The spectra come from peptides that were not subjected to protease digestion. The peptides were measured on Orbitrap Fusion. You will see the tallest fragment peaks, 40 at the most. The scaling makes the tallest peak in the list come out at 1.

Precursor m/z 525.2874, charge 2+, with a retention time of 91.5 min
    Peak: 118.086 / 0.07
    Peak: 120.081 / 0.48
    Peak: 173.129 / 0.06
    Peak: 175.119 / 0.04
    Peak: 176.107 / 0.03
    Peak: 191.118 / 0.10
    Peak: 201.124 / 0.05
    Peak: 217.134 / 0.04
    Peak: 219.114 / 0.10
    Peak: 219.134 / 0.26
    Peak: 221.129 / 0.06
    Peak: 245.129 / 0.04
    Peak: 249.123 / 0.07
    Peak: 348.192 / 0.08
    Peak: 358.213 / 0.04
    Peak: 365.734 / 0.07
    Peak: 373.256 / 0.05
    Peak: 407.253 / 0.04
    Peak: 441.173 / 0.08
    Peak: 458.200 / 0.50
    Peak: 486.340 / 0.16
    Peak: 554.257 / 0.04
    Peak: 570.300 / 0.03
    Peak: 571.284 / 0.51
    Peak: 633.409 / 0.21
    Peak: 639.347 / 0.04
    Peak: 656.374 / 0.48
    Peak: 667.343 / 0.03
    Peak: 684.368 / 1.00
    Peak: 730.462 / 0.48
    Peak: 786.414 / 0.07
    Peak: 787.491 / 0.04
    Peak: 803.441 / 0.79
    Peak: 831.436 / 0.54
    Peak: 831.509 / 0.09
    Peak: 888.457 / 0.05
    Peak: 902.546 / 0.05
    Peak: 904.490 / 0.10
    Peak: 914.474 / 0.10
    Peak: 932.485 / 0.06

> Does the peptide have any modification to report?
No, none.

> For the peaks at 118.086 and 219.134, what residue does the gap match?
The observed gap, 101.048, agrees with the residue mass of threonine (T), 101.048.

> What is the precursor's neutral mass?
Computed: 1048.560 Da. Method: (m/z − 1.00728) × 2.

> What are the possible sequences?
REGDLLFTV
Probability correct: 99%
Also possible: none

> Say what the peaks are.
b6 (684.368), a7 (803.441), b7 (831.436), b5 (571.284), b4 (458.200), a6 (656.374), imm. F (120.081), y2 (219.134), b8-H2O (914.474), a8 (904.490), b4-NH3 (441.173), y3-H2O (348.192), y1 (118.086), int FT (249.123), int FT-CO (221.129), b8 (932.485), y2-H2O (201.124), b5-NH3 (554.257), b6-NH3 (667.343)

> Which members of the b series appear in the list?
b4, b5, b6, b7 and b8.

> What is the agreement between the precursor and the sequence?
A theoretical m/z of 525.2849 puts the error at +4.7 ppm.